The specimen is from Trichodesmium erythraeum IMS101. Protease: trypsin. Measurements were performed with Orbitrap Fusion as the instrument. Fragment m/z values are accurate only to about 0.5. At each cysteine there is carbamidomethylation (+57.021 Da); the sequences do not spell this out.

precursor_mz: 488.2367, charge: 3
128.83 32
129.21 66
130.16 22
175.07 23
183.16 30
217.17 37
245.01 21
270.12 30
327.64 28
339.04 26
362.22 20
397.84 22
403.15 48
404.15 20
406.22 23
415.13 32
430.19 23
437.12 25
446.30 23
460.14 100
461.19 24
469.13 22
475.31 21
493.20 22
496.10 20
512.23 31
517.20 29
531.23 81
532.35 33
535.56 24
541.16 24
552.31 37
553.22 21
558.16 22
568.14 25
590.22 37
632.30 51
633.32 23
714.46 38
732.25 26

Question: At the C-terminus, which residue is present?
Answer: R, arginine.

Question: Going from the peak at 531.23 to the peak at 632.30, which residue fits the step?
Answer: Subtraction gives 101.07, which matches the residue mass of threonine (T) (101.05).

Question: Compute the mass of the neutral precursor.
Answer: Subtract 1.00728 from the m/z and multiply the result by 3: 1461.688 Da.

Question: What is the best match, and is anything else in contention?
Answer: MLGETAEVTAGGGGGR (confident, 99%)

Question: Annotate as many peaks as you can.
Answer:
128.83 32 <none>
129.21 66 <none>
130.16 22 <none>
175.07 23 <y1+>
183.16 30 <none>
217.17 37 <a2+>
245.01 21 <b2+>
270.12 30 <none>
327.64 28 <none>
339.04 26 <none>
362.22 20 <none>
397.84 22 <none>
403.15 48 <y5+>
404.15 20 <none>
406.22 23 <none>
415.13 32 <none>
430.19 23 <none>
437.12 25 <none>
446.30 23 <none>
460.14 100 <y6+>
461.19 24 <y6+ isotope>
469.13 22 <none>
475.31 21 <none>
493.20 22 <b10-H2O++>
496.10 20 <none>
512.23 31 <none>
517.20 29 <y12++>
531.23 81 <y7+>
532.35 33 <y7+ isotope>
535.56 24 <none>
541.16 24 <none>
552.31 37 <none>
553.22 21 <none>
558.16 22 <none>
568.14 25 <none>
590.22 37 <none>
632.30 51 <y8+>
633.32 23 <y8+ isotope>
714.46 38 <none>
732.25 26 <b7+>

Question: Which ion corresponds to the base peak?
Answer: The signal at m/z 460.14 is annotated y6+: the last 6 residues (GGGGGR), charge 1+.

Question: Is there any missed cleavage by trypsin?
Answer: Zero.